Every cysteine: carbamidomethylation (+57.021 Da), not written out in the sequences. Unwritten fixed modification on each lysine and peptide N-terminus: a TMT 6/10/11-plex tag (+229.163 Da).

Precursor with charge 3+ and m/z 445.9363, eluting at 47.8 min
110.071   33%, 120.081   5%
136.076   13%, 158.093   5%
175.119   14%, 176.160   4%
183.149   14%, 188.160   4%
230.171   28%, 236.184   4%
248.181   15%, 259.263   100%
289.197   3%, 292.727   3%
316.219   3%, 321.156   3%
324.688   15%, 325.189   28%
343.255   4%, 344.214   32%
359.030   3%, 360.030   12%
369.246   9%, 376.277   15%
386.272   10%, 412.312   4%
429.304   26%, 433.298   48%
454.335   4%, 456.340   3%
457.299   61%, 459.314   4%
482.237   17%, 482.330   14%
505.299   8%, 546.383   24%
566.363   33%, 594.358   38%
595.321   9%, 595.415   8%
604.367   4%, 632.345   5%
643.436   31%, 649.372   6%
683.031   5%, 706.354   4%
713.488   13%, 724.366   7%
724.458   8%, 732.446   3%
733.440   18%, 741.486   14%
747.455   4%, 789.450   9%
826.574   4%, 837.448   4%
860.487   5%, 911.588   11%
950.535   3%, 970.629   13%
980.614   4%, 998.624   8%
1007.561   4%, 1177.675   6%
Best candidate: RLIEIGSYR
Estimated probability: 0.99
Chemical formula: C57[13C]4H103N16[15N]O16 | Share of listed intensity explained: 24% | Cleavages seen: 8 of 8 | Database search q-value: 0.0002 | Protein match: Small ribosomal subunit protein uS13 (rpsM, P20282) | Position in protein: 79-87 | Stretches of unproven order: none
Marked peaks: imm(Y) 136.076, y1-NH3+ 158.093, y1+ 175.119, cleaved tag 230.171, y2-NH3+ 321.156, b1+ 386.272, y4+ 482.237, b2-NH3+ 482.330, y5+ 595.321, b3-NH3+ 595.415, y6-H2O+ 706.354, a4+ 713.488, y6+ 724.366, b4-NH3+ 724.458, b4+ 741.486, y7+ 837.448, b6+ 911.588, y8+ 950.535, a7+ 970.629, b7-H2O+ 980.614, b7+ 998.624

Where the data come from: This sample is of Bacillus subtilis PY79 origin. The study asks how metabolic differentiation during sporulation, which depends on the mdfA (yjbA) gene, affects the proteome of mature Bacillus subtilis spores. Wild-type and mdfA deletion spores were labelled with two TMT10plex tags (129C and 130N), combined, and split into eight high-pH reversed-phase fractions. The proteins underwent trypsin digestion. Tandem mass spectra were obtained on Orbitrap Fusion.